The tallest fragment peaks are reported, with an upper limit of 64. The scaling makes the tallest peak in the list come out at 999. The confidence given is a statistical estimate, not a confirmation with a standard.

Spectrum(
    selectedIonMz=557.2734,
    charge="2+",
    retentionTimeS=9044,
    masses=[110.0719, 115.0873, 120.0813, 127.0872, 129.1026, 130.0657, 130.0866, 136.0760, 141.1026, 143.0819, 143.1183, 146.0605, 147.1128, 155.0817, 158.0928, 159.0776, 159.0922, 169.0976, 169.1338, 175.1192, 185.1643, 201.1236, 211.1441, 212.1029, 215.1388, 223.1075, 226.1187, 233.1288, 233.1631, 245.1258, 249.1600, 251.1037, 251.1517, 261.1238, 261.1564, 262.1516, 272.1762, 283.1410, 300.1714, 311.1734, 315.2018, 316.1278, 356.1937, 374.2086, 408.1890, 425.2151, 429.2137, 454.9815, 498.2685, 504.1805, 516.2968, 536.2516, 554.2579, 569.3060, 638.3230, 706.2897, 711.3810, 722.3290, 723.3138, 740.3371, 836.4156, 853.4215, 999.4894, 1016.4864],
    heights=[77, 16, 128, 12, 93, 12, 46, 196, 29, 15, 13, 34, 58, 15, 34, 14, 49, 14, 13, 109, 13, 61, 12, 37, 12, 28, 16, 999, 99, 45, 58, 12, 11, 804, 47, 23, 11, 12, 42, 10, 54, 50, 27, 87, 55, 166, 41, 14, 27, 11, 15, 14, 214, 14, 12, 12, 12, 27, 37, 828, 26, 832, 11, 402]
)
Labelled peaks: a2 (233.1288), y6 (853.4215), y5 (740.3371), b2 (261.1238), y7 (1016.4864), y4 (554.2579), immonium Y (136.0760), y3 (425.2151), y1 (175.1192), b3 (374.2086), y3-NH3 (408.1890), int WE (316.1278), immonium W (159.0922), y2-NH3 (245.1258), int IW (300.1714), int IWE (429.2137), y5-NH3 (723.3138), y1-NH3 (158.0928), int YS-CO (223.1075), b3-H2O (356.1937), y5-H2O (722.3290), y2 (262.1516), y4-H2O (536.2516), int YS (251.1037), int IW-CO (272.1762)
Candidate: PYIWEYSR (confidence 0.99)
Mods: none | Molecular formula: C54H72N12O14 | Calculated monoisotopic mass: 1112.5291 Da | Precursor error: +2.8 ppm | Share of listed intensity explained: 81% | Cleavages seen: 7 of 7 | Organism: Homo sapiens | Observed mass: 1112.532 Da | Residues the ladder does not order: none

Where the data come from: Species of origin: Homo sapiens. The sample: strain: HEK293T; material: cells; method: Q Exactive, data-dependent MS/MS. The proteins underwent trypsin digestion. Fragmentation was carried out by HCD.